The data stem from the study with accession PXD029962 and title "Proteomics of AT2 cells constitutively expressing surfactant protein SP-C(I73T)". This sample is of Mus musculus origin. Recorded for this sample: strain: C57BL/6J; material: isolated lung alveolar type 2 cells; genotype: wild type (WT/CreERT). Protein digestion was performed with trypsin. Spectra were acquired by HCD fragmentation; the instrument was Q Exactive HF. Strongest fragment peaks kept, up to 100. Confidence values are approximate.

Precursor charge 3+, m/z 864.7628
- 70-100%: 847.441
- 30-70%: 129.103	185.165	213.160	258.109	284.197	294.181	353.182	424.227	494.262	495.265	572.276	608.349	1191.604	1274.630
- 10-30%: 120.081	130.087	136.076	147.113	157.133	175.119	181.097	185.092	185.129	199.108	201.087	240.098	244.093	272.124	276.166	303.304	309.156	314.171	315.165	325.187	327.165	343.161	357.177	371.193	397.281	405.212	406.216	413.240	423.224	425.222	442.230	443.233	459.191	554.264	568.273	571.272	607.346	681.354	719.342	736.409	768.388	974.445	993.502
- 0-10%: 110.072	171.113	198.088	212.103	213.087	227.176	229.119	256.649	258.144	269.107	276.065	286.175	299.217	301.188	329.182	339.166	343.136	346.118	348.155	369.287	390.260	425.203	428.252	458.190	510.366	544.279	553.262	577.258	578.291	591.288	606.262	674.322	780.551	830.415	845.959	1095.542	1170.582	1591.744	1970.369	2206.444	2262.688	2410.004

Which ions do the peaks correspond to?
- 175.12: y1+
- 276.17: y2+
- 405.21: y3+
- 568.27: y4+
- 681.35: y5+
- 768.39: y6+
- 993.50: y8+
- 1191.60: y10+
- 213.16: b2+
- 284.20: b3+
- 397.28: b4+
- 510.37: b5+
- 185.17: a2+
- 369.29: a4+
- 309.16: PTQ-H2O internal
- 327.17: PTQ internal
- 346.12: C[Carbamidomethyl]GQ internal
- 413.24: ALLD internal
- 136.08: Imm-Y

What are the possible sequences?
LVALLDC[Carbamidomethyl]GQNSTEPTQPSLYETR
Chance of being right: 99%
Runners-up: none found

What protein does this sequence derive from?
Outer dynein arm-docking complex subunit 2 (Odad2, B2RY50), residues 574 to 596.

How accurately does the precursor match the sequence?
+4.9 ppm, based on a calculated m/z of 864.7585.

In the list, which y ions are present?
y1, y2, y3, y4, y5, y6, y8 and y10.

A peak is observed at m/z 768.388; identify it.
m/z 768.388: y6+, the last 6 residues (SLYETR), charge 1+.